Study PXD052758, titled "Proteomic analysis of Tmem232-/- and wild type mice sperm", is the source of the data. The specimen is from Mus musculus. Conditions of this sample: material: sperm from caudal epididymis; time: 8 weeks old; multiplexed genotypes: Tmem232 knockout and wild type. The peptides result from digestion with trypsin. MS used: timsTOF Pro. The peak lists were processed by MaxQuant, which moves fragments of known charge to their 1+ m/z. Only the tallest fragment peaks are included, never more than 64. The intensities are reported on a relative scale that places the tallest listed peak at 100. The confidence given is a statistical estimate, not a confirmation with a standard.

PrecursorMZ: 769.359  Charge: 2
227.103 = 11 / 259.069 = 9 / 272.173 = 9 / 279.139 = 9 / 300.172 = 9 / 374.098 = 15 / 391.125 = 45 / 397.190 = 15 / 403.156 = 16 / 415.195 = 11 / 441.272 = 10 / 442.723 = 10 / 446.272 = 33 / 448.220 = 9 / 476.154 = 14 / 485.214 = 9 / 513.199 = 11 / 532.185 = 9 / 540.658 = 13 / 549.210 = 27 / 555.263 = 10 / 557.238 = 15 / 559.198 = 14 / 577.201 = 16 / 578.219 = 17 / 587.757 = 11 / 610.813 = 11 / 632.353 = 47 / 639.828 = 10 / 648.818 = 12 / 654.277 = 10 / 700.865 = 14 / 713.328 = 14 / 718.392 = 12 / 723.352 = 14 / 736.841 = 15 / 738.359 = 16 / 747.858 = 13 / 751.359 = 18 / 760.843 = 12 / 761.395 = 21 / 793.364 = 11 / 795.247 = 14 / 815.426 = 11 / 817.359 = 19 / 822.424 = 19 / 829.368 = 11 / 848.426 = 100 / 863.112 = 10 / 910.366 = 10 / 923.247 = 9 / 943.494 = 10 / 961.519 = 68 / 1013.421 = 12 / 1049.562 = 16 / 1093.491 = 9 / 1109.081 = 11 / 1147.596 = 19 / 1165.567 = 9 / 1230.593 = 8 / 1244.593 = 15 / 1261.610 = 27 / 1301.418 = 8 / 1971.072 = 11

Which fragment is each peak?
446.272,y3
632.353,y4
761.395,y5
848.426,y6
961.519,y7
1147.596,y8
391.125,b3
577.201,b4
943.494,y7-H2O
1244.593,y9-NH3
374.098,b3-NH3
559.198,b4-H2O
549.210,a4
760.843,parent-NH3++

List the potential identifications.
* M[Oxidation]ENWLSEWWLK, confident

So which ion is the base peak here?
The peak at m/z 848.426 comes from y6, that is, the last 6 residues (SEWWLK), charge 1+.

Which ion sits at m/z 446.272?
That peak, m/z 446.272, is y3: the last 3 residues (WLK), charge 1+.

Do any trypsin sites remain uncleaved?
No missed sites.